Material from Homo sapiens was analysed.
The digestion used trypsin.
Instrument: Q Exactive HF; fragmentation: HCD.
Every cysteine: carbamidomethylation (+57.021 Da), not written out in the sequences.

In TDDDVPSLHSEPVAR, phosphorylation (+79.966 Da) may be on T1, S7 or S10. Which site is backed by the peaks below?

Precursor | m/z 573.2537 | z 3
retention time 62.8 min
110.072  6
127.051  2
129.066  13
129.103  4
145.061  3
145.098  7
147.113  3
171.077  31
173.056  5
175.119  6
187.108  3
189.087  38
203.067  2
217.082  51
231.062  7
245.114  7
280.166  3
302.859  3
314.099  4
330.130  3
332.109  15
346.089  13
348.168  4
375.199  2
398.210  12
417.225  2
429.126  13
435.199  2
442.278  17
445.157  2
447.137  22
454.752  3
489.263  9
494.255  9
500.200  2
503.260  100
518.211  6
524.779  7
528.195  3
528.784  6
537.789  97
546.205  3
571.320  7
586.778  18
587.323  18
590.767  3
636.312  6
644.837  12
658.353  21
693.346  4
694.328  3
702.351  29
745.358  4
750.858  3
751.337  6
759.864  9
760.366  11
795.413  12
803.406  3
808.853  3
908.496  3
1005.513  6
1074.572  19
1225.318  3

S7 is the modified position, so the peptide reads TDDDVPS(+79.97)LHSEPVAR. The site that agrees with y7²⁺ at 398.210, y6 at 658.353 and y7 at 795.413 is S7 and not S10. There is a fit between b2 at 217.082, b4 at 447.137 and y10²⁺ at 586.778 and S7, and none between b2 at 217.082, b4 at 447.137 and y10²⁺ at 586.778 and T1.

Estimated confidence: 0.99
Assigned peaks: 110.072 [imm. H], 175.119 [y1], 189.087 [a2], 203.067 [int. DD-CO], 217.082 [b2], 231.062 [int. DD], 314.099 [b3-H2O], 330.130 [int. DDV], 332.109 [b3], 346.089 [int. DDD], 398.210 [y7²⁺], 429.126 [b4-H2O], 442.278 [y4], 445.157 [int. DDDV], 447.137 [b4], 454.752 [y8²⁺], 489.263 [y9-H3PO4²⁺], 518.211 [a5], 528.195 [b5-H2O], 537.789 [y10-H3PO4²⁺], 546.205 [b5], 571.320 [y5], 586.778 [y10²⁺], 587.323 [y11-H3PO4²⁺], 636.312 [y11²⁺], 644.837 [y12-H3PO4²⁺], 658.353 [y6], 702.351 [y13-H3PO4²⁺], 751.337 [y13²⁺], 759.864 [y14-H3PO4²⁺], 760.366 [y14-H3PO4²⁺ 13C], 795.413 [y7], 808.853 [y14²⁺], 908.496 [y8], 1074.572 [y10-H3PO4]